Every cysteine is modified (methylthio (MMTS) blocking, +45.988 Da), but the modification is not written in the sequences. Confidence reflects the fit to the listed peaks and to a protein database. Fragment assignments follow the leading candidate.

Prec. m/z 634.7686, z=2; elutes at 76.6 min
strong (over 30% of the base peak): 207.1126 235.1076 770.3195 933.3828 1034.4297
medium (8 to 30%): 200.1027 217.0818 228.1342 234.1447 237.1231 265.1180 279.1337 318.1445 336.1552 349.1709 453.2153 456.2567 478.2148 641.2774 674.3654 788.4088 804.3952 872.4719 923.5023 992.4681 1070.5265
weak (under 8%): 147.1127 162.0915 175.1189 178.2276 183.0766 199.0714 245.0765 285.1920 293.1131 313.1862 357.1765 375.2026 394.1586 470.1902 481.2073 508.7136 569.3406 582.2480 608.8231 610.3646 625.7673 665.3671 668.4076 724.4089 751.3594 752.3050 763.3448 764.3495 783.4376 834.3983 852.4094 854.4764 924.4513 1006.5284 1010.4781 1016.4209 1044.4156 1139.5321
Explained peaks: 147.1127: y1; 234.1447: y2; 349.1709: y3; 478.2148: y4; 641.2774: y5; 770.3195: y6; 933.3828: y7; 1034.4297: y8; 235.1076: b2; 336.1552: b3; 752.3050: y6-H2O; 1016.4209: y8-H2O; 508.7136: y8-H2O²⁺; 582.2480: y9-H2O²⁺; 318.1445: b3-H2O; 481.2073: b4-H2O; 207.1126: a2; 625.7673: prec-H2O²⁺; 217.0818: internal ED-CO; 237.1231: internal TY-CO; 245.0765: internal ED; 265.1180: internal TY; 293.1131: internal YE; 394.1586: internal TYE
Match: SFTYEYEDSK, probability 99%
Modifications: none; Elemental formula: C57H77N11O22; Calculated mass: 1267.5245 Da; Precursor error: -1.4 ppm; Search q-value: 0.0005

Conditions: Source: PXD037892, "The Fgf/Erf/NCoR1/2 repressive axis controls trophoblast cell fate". In terms of species, the sample is from Mus musculus. Sample details: strain: TSGFP trophoblast stem cell line; material: trophoblast stem cells; genotype: Tbl1x-3xFlag overexpression; treatment: PD0325901; dose: 3 µM; extract: anti-FLAG co-immunoprecipitation of nuclear extract, on-bead digest; method: Orbitrap Fusion Lumos. Enzymatic digestion was performed using trypsin. Fragmented using HCD.